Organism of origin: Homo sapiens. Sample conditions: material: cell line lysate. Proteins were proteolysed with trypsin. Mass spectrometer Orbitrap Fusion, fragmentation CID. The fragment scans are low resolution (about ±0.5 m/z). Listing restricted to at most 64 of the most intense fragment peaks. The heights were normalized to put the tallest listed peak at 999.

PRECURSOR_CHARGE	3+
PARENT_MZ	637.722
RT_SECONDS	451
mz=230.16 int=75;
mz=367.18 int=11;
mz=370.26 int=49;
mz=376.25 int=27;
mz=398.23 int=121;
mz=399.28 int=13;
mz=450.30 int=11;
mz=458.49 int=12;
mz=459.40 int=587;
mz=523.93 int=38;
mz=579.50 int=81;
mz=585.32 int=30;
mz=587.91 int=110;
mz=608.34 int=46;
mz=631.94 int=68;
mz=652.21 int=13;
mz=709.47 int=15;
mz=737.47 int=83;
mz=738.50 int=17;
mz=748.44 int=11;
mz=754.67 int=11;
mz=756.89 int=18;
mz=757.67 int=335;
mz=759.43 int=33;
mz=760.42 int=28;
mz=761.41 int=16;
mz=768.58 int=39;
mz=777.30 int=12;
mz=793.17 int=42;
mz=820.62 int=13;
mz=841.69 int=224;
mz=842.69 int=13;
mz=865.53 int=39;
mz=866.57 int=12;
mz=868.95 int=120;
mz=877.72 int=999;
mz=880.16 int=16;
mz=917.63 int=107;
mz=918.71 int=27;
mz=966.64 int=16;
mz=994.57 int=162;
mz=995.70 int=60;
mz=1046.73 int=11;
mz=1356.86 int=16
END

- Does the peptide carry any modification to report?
  Yes, it bears a TMT 6/10/11-plex tag on the N-terminus, a TMT 6/10/11-plex tag on K10 and a TMT 6/10/11-plex tag on K11.

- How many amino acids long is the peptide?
  Its length is 11 residues.

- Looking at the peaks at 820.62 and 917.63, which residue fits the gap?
  The gap comes to 97.01. The residue that fits is proline (P), residue mass 97.05.

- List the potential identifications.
  * (+229.16)-PAPIEQEPSK(+229.16)K(+229.16) - 99%

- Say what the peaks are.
  a2	370.26
y1	376.25
b2	398.23
b2 M+1	399.28
y4^2+	459.40
y5^2+	523.93
y6^2+	587.91
b4	608.34
parent-18^3+	631.94
b5	737.47
b5 M+1	738.50
y9^2+	757.67
b10-18^2+	759.43
b10^2+	768.58
y10^2+	793.17
y3	820.62
b6	865.53
b6 M+1	866.57
y4	917.63
y4 M+1	918.71
b7	994.57
b7 M+1	995.70
y5	1046.73

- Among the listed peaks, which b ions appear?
  b2, b4, b5, b6, b7 and b10.